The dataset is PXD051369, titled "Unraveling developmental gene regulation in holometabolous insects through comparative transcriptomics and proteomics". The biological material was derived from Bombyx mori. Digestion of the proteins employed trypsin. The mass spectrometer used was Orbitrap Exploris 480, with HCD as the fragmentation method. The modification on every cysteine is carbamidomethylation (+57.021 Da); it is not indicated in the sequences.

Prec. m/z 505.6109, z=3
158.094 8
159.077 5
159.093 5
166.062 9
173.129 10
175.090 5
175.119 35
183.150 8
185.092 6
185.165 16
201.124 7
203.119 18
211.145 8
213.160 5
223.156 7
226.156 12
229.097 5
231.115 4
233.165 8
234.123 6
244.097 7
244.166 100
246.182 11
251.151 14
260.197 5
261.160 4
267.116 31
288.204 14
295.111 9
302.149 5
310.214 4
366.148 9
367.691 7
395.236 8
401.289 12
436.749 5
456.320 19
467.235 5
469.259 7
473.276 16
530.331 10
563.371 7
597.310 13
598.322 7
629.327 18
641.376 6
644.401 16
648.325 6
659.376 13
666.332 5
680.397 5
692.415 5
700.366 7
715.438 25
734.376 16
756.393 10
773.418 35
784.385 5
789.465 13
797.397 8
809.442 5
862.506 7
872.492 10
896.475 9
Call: LKGSNEINEELLR
Reliability: very strong, 99%
Modifications: none
Molecular formula: C64H111N19O23
Calculated monoisotopic mass: 1513.8100 Da
Error: +0.6 ppm
Matched intensity: 21%
Bonds covered: 7 of 12
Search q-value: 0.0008
Fragment matches: y_1-NH3 158.094 | y_1 175.119 | y_2 288.204 | y_3 401.289 | y_4 530.331 | b_6 629.327 | y_5 659.376 | y_6-NH3 756.393 | y_6 773.418